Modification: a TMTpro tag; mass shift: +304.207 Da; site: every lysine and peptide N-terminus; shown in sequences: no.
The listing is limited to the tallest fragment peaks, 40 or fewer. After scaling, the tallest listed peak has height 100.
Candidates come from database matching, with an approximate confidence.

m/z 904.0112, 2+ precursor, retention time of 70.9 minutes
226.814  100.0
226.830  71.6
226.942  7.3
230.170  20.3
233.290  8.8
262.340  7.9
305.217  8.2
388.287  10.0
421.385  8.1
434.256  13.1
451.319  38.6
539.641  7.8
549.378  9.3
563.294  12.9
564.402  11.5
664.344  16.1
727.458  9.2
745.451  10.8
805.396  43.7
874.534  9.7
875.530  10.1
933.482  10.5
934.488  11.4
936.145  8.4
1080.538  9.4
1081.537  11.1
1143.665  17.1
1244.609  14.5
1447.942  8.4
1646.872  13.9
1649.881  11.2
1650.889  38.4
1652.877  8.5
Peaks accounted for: y1 at 451.32, y2 at 564.40, y3 at 727.46, y4 at 874.53, y7 at 1143.67, b1 at 434.26, b2 at 563.29, b3 at 664.34, b6 at 933.48, b7 at 1080.54, y4 isotope at 875.53, b6 isotope at 934.49, b7 isotope at 1081.54
Top hit: Q(deam)ETPTAFYIK (prob. 99%)
Calculated monoisotopic mass: 1806.0060 Da
Bonds covered: 7 of 9
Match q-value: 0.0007
Measured neutral mass: 1806.008 Da

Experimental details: The digesting enzyme was trypsin. Mass spectrometer: Orbitrap Fusion Lumos.